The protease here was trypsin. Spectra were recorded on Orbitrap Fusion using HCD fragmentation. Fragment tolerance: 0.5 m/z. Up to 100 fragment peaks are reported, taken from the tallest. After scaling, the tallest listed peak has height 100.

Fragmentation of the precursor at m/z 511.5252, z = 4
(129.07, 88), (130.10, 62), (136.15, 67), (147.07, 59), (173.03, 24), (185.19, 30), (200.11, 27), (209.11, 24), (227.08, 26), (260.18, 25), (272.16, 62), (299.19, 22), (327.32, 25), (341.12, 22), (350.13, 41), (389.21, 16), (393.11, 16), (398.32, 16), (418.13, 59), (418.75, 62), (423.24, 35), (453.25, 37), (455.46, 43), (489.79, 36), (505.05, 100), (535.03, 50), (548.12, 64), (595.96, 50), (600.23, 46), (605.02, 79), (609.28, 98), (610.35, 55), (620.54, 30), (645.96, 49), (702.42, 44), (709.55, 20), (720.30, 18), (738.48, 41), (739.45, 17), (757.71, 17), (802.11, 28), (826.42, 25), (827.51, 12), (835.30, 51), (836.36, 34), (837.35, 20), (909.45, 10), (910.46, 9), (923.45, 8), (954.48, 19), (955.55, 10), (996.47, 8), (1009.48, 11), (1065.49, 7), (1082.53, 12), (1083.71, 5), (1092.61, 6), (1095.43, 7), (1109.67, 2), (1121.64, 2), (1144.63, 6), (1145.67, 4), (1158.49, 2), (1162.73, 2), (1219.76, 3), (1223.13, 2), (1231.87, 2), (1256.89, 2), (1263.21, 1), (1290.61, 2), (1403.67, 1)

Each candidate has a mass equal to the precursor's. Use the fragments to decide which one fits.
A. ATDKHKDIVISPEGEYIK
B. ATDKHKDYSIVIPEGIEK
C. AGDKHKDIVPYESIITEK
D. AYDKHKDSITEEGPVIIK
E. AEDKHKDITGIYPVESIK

A; ATDKHKDIVISPEGEYIK.

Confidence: almost certain
Ions assigned:
- b9^2, 505.05
- y5, 609.28
- y1-18, 129.07
- b11^2, 605.02
- Imm-Y, 136.15
- y1, 147.07
- y7, 835.30
- b8^2, 455.46
- y6, 738.48
- y3, 423.24
- y7 M+1, 836.36
- b15-18^2, 802.11
- y2, 260.18
- b4^2, 209.11
- b2, 173.03
- b6^2, 341.12
- y6-18, 720.30
- y6 M+1, 739.45
- b8, 909.45
- b10, 1121.64